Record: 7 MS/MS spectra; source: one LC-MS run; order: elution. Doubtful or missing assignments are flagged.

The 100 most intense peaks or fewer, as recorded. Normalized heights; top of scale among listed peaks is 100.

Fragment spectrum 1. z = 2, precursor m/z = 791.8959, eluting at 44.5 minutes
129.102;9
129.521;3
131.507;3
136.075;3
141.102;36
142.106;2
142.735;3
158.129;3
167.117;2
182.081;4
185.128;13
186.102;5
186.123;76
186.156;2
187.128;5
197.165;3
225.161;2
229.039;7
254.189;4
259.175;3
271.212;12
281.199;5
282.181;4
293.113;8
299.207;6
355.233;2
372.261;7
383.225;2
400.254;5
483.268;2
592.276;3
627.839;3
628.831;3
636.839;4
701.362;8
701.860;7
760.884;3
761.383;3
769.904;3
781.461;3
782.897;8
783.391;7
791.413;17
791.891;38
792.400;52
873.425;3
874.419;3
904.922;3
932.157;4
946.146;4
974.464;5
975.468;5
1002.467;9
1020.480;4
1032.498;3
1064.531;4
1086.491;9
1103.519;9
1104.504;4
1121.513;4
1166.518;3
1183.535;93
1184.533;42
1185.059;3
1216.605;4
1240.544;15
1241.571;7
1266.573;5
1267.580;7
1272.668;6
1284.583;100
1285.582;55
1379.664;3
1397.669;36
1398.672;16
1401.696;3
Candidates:
  (+57.02)-KITPGARGAFSEEY [0.65]
  K(+57.02)ITPGARGAFSEEY [0.20]
The peaks do not settle the modification site.
Ion assignments (best match):
y12	1284.583
y11	1183.535
b1	186.123
y12 M+1	1285.582
parent++ M+1	792.400
y11 M+1	1184.533
parent++	791.891
y13	1397.669
y13 M+1	1398.672
a2	271.212
y10	1086.491
b13++	701.362
y2-H2O	293.113
parent-H2O++	782.897
a3	372.261
b13++ M+1	701.860
b2	299.207
b12	1272.668
b2-H2O	281.199
b3	400.254
b1 M+1	187.128
y12-H2O	1266.573
y1	182.081
b2-NH3	282.181
b12++	636.839
y11-NH3	1166.518
y13-H2O	1379.664
b13	1401.696
b7	781.461
Y immonium	136.075
y11++	592.276
a1	158.129
b12-H2O++	627.839
b3-NH3	383.225

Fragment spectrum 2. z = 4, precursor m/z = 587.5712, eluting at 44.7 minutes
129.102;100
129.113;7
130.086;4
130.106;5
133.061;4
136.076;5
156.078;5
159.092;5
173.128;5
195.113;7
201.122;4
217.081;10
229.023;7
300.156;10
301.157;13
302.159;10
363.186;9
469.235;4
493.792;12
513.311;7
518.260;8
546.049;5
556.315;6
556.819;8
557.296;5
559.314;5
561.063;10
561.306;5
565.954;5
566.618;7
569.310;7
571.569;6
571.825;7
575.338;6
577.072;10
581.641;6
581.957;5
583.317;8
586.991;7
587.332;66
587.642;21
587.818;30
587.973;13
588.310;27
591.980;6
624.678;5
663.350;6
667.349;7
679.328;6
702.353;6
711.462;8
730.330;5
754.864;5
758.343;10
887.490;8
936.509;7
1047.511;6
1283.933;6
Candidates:
  KRN(+0.98)IVVKTVEM(+15.99)RDGEVIKES [0.85]
  anything else [0.15]
PTMs: deamidation on N3 and oxidation on M11; Residues whose order the peaks leave open: K1-I4, T8-E15, K18-S20
Ion assignments:
y2-H2O	217.081
y3	363.186
parent-NH3++++	583.317
b6	711.462
R immonium	129.113
b4	513.311
b16++	936.509
parent-CH4SO++++ M+1	571.825
y5	575.338
parent-CH4SO++++	571.569
y13++	754.864
b16+++	624.678

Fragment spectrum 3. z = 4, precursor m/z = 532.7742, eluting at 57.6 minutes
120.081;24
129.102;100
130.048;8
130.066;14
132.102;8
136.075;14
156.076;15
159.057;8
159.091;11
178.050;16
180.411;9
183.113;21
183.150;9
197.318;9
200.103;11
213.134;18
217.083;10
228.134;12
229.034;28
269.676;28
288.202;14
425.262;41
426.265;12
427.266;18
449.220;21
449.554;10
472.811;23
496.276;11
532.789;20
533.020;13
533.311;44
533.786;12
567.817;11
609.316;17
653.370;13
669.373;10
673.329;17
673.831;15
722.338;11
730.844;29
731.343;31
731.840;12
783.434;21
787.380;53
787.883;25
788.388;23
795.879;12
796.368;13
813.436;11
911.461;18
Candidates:
  KAQVQLDS(-18.01)DHLEEDIHRL [0.65]
  KAQVQLDSD(-18.01)HLEEDIHRL [0.20]
  anything else [0.15]
The peaks do not settle the modification site.
Ion assignments (best match):
y13++	787.380
y3	425.262
y12++ M+1	731.343
y12++	730.844
y4++	269.676
y13++ M+1	787.883
y13++ M+2	788.388
y11+++	449.220
b7	783.434
b2-NH3	183.113
y3++	213.134
y7	911.461
b4	427.266
b11++	609.316
y11++	673.329
y11++ M+1	673.831
y2	288.202
y5	653.370
y12++ M+2	731.840
y3 M+1	426.265
b14++	795.879
internal QV	228.134
internal AQ	200.103
y12-NH3++	722.338
y11+++ M+1	449.554
y1	132.102

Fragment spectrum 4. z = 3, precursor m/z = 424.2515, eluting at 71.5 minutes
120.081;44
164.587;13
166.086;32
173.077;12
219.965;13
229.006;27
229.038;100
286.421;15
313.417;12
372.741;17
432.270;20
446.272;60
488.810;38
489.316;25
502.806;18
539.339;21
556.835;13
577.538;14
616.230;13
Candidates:
  KRRGFVFITF [0.90]
PTMs: none; Residues whose order the peaks leave open: K1-V6
Ion assignments:
b7++	446.272
F immonium	120.081
y1	166.086
b8++	502.806
b6++	372.741

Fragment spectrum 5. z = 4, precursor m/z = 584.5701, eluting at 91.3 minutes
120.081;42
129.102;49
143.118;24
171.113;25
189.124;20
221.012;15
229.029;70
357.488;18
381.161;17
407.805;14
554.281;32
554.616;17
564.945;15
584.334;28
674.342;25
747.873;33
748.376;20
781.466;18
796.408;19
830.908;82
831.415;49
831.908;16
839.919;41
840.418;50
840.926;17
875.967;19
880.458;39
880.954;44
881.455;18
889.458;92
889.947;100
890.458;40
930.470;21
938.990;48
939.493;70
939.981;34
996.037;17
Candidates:
  KTRTFYGLHQDFPSVVLVGLG via the M+1 peak [0.90]
PTMs: none; Residues whose order the peaks leave open: K1-D11, L17-G19, L20-G21
Ion assignments:
b15++	889.458
b14-H2O++	830.908
b16++ M+1	939.493
b14++ M+1	840.418
b14-H2O++ M+1	831.415
b16++	938.990
b15-H2O++ M+1	880.954
F immonium	120.081
b14++	839.919
b15-H2O++	880.458
b12++	747.873
b11++	674.342
y2-H2O	171.113
b16-NH3++	930.470
b12++ M+1	748.376
y2	189.124
b13++	796.408
b15-H2O++ M+2	881.455
b14++ M+2	840.926

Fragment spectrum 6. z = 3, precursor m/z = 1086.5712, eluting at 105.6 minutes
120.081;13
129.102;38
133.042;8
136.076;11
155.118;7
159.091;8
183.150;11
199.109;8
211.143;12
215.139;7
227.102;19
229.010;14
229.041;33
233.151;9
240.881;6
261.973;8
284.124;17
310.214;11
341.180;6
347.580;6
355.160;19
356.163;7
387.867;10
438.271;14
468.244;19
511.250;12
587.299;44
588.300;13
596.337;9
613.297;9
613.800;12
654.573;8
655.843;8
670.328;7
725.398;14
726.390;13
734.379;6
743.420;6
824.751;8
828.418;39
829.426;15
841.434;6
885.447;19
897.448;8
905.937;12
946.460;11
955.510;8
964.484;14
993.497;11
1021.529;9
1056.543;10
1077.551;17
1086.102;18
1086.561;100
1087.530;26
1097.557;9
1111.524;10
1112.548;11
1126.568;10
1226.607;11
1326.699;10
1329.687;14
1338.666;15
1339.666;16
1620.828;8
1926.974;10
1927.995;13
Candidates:
  KQESNQIGPEGGILSSTTVPLVQASFPEGALT via the M+2 peak [0.90]
PTMs: none; Residues whose order the peaks leave open: K1-I7, P9-E10, S15-V19, P20-S25, P27-A30, L31-T32
Ion assignments:
y6	587.299
b7	828.418
internal PEGAL	468.244
b8	885.447
internal PEGA	355.160
internal GPE	284.124
b13 M+1	1339.666
b7 M+1	829.426
b13	1338.666
internal PLVQ	438.271
y13	1329.687
b9-H2O	964.484
y6 M+1	588.300
b14++	726.390
b2-H2O++	120.081
b12++ M+1	613.800
b18-NH3++	905.937
internal VPL	310.214
b10	1111.524
b26-NH3++	1326.699
b19	1926.974
b12++	613.297
y2	233.151
internal PLVQAS	596.337
internal PEGA M+1	356.163
y2-H2O	215.139
y7	734.379

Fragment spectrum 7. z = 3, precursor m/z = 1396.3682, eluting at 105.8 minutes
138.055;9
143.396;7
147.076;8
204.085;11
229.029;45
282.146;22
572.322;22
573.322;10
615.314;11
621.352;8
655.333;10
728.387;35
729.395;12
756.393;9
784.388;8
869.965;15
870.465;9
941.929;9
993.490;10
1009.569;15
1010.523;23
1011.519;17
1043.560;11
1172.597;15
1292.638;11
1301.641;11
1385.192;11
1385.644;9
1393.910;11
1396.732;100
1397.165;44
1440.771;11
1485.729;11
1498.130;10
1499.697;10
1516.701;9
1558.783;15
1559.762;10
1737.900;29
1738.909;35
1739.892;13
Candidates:
  KC(+57.02)GILPISQESLLLGDVAYYDYQGSLEEQEERIQLQ via the M+2 peak [0.55]
  anything else [0.45]
Ion assignments:
b5	572.322
y13	1558.783
y9	1172.597
y10	1301.641
y8	1043.560
b12-NH3++	655.333
b5 M+1	573.322
y1	147.076

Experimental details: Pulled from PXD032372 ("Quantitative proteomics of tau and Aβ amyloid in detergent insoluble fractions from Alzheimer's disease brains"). Sample from Homo sapiens. Sample conditions: material: frontal cortex; clinical group: Alzheimer's disease. The peptides result from digestion with Lys-N. For these measurements the instrument was Orbitrap Eclipse and fragmentation was done by HCD.